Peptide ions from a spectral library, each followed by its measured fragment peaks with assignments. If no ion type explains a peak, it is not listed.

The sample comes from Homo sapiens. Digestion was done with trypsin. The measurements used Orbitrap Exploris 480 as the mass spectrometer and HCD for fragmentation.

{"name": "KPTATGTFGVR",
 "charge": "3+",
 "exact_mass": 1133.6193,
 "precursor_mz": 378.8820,
 "data": [
  {"mz": 120.081, "intensity": 78, "ann": "F immonium"},
  {"mz": 158.092, "intensity": 15, "ann": "y1-NH3"},
  {"mz": 175.119, "intensity": 100, "ann": "y1"},
  {"mz": 226.155, "intensity": 26, "ann": "b2"},
  {"mz": 239.644, "intensity": 13, "ann": "y4++"},
  {"mz": 274.188, "intensity": 19, "ann": "y2"},
  {"mz": 331.210, "intensity": 68, "ann": "y3"},
  {"mz": 373.208, "intensity": 17, "ann": "precursor-NH3+++"},
  {"mz": 478.278, "intensity": 43, "ann": "y4"},
  {"mz": 556.314, "intensity": 22, "ann": "b6"},
  {"mz": 639.347, "intensity": 10, "ann": "b7-H2O"},
  {"mz": 657.360, "intensity": 16, "ann": "b7"},
  {"mz": 790.424, "intensity": 9, "ann": "y8-H2O"},
  {"mz": 891.472, "intensity": 9, "ann": "y9-H2O"}
]}
Certainty: firm

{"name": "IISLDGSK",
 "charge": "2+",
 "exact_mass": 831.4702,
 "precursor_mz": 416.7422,
 "data": [
  {"mz": 129.102, "intensity": 43, "ann": "y1-H2O"},
  {"mz": 130.086, "intensity": 10, "ann": "y1-NH3"},
  {"mz": 147.113, "intensity": 27, "ann": "y1"},
  {"mz": 199.181, "intensity": 66, "ann": "a2"},
  {"mz": 227.176, "intensity": 15, "ann": "b2"},
  {"mz": 291.168, "intensity": 17, "ann": "y3"},
  {"mz": 406.192, "intensity": 10, "ann": "y4"},
  {"mz": 606.311, "intensity": 100, "ann": "y6"},
  {"mz": 701.380, "intensity": 7, "ann": "y7-H2O"},
  {"mz": 719.388, "intensity": 34, "ann": "y7"}
]}
Certainty: firm

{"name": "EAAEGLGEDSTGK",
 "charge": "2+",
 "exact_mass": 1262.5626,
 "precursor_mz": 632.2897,
 "data": [
  {"mz": 143.082, "intensity": 5, "ann": "internal-AA"},
  {"mz": 147.113, "intensity": 7, "ann": "y1"},
  {"mz": 173.092, "intensity": 35, "ann": "a2"},
  {"mz": 183.077, "intensity": 14, "ann": "b2-H2O"},
  {"mz": 187.072, "intensity": 6, "ann": "internal-EG"},
  {"mz": 201.088, "intensity": 57, "ann": "b2"},
  {"mz": 204.135, "intensity": 11, "ann": "y2"},
  {"mz": 254.114, "intensity": 17, "ann": "b3-H2O"},
  {"mz": 258.109, "intensity": 26, "ann": "internal-AEG"},
  {"mz": 272.125, "intensity": 16, "ann": "b3"},
  {"mz": 305.183, "intensity": 8, "ann": "y3"},
  {"mz": 383.155, "intensity": 5, "ann": "b4-H2O"},
  {"mz": 392.215, "intensity": 13, "ann": "y4"},
  {"mz": 401.166, "intensity": 4, "ann": "b4"},
  {"mz": 440.178, "intensity": 15, "ann": "b5-H2O"},
  {"mz": 507.242, "intensity": 15, "ann": "y5"},
  {"mz": 636.285, "intensity": 10, "ann": "y6"},
  {"mz": 675.298, "intensity": 6, "ann": "y7-H2O"},
  {"mz": 693.306, "intensity": 100, "ann": "y7"},
  {"mz": 806.391, "intensity": 23, "ann": "y8"},
  {"mz": 845.404, "intensity": 4, "ann": "y9-H2O"},
  {"mz": 863.412, "intensity": 99, "ann": "y9"},
  {"mz": 974.441, "intensity": 14, "ann": "y10-H2O"},
  {"mz": 992.454, "intensity": 30, "ann": "y10"},
  {"mz": 1063.493, "intensity": 31, "ann": "y11"}
]}
Certainty: firm

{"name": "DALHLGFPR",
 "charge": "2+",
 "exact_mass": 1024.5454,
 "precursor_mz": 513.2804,
 "data": [
  {"mz": 110.071, "intensity": 100, "ann": "H immonium"},
  {"mz": 120.081, "intensity": 34, "ann": "F immonium"},
  {"mz": 158.093, "intensity": 8, "ann": "y1-NH3"},
  {"mz": 159.076, "intensity": 14, "ann": "a2"},
  {"mz": 175.120, "intensity": 13, "ann": "y1"},
  {"mz": 187.072, "intensity": 21, "ann": "b2"},
  {"mz": 255.146, "intensity": 16, "ann": "y2-NH3"},
  {"mz": 272.173, "intensity": 13, "ann": "y2"},
  {"mz": 363.707, "intensity": 27, "ann": "y6++"},
  {"mz": 409.221, "intensity": 11, "ann": "a4"},
  {"mz": 420.251, "intensity": 5, "ann": "y7++"},
  {"mz": 437.215, "intensity": 22, "ann": "b4"},
  {"mz": 476.263, "intensity": 57, "ann": "y4"},
  {"mz": 589.347, "intensity": 48, "ann": "y5"},
  {"mz": 726.404, "intensity": 24, "ann": "y6"}
]}
Certainty: firm

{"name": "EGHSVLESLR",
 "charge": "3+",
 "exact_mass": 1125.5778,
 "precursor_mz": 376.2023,
 "data": [
  {"mz": 158.093, "intensity": 13, "ann": "y1-NH3"},
  {"mz": 175.119, "intensity": 100, "ann": "y1"},
  {"mz": 288.204, "intensity": 40, "ann": "y2"},
  {"mz": 306.119, "intensity": 9, "ann": "b3-H2O"},
  {"mz": 324.129, "intensity": 8, "ann": "b3"},
  {"mz": 393.152, "intensity": 24, "ann": "b4-H2O"},
  {"mz": 411.160, "intensity": 9, "ann": "b4"},
  {"mz": 486.268, "intensity": 38, "ann": "y4-H2O"},
  {"mz": 492.221, "intensity": 54, "ann": "b5-H2O"},
  {"mz": 504.277, "intensity": 95, "ann": "y4"},
  {"mz": 510.231, "intensity": 19, "ann": "b5"},
  {"mz": 605.307, "intensity": 14, "ann": "b6-H2O"},
  {"mz": 617.367, "intensity": 15, "ann": "y5"},
  {"mz": 623.323, "intensity": 9, "ann": "b6"}
]}
Certainty: good